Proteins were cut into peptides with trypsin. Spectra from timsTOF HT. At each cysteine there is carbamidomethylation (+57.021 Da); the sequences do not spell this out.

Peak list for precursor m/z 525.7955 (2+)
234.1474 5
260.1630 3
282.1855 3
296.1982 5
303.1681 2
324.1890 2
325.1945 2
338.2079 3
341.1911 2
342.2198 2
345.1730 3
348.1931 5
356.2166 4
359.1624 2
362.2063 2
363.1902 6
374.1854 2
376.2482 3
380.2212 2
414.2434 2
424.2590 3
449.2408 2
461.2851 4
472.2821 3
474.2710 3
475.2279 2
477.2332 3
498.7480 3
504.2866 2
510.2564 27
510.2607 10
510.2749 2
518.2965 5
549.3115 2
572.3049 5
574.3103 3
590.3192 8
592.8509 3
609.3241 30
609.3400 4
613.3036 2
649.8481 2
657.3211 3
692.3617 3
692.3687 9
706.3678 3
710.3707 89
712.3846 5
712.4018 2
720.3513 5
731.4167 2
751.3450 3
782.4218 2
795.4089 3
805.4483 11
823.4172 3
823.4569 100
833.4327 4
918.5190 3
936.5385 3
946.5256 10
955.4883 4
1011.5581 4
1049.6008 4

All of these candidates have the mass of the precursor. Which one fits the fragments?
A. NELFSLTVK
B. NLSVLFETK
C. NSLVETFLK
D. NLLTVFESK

Option D.

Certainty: confident, 99%
Fragment ions: {"y2": 234.15, "y3": 363.19, "y4": 510.26, "y5": 609.32, "y6": 710.37, "y7": 823.46, "y8": 936.54, "y3-H2O": 345.17, "y6-H2O": 692.36, "y7-H2O": 805.45, "y8-H2O": 918.52, "b3-NH3": 324.19, "b4-H2O": 424.26, "internal TVF": 348.19, "internal TVFE": 477.23}